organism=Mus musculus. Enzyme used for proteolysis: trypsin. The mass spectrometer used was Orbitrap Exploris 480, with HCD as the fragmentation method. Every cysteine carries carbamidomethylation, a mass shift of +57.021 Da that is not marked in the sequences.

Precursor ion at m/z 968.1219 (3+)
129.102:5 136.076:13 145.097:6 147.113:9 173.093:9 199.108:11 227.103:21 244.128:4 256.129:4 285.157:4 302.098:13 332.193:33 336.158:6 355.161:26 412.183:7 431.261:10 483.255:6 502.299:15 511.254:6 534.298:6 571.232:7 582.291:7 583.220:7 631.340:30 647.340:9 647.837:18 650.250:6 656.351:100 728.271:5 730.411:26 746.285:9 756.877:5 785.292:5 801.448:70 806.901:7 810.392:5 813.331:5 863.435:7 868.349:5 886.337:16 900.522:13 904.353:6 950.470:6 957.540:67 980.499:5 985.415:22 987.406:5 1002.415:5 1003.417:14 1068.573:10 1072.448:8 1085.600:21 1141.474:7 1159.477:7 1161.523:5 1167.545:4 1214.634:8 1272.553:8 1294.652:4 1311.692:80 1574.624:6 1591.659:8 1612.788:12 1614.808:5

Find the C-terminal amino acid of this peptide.
Lysine, written K.

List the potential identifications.
TAYSCYGTVSSLN[+0.9840]GEPEQGVAVEAVGQK
How sure: fairly confident

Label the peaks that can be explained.
y1-H2O 129.102, immonium Y 136.076, a2 145.097, y1 147.113, b2 173.093, int. EP-CO 199.108, int. EP 227.103, int. QGV 285.157, int. N[+0.9840]GE 302.098, y3 332.193, b3 336.158, int. PEQ 355.161, int. PEQG 412.183, y4 431.261, y5 502.299, int. PEQGV 511.254, y11-H2O^2 534.298, int. PEQGVA 582.291, b5 583.220, y6 631.340, y13-H2O^2 647.340, y13-NH3^2 647.837, y13^2 656.351, b6-H2O 728.271, y7 730.411, b6 746.285, b7-H2O 785.292, y8 801.448, y16^2 806.901, y17^2 863.435, b8-H2O 886.337, y9 900.522, b8 904.353, y19^2 950.470, y10 957.540, b9-H2O 985.415, b9 1003.417, y11-NH3 1068.573, b10-H2O 1072.448, y11 1085.600, b11-H2O 1159.477, y12 1214.634, b12-H2O 1272.553, y13-NH3 1294.652, y13 1311.692, b15-NH3 1574.624, b15 1591.659, y16 1612.788

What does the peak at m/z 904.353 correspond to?
Peak at m/z 904.353, assigned b8: the first 8 residues (TAYSCYGT), charge 1+.

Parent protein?
BOS complex subunit NOMO1 (Nomo1, Q6GQT9), residues 951 to 978.

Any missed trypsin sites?
The peptide contains none.

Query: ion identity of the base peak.
The ion at m/z 656.351 is y13^2, corresponding to the last 13 residues (PEQGVAVEAVGQK), charge 2+.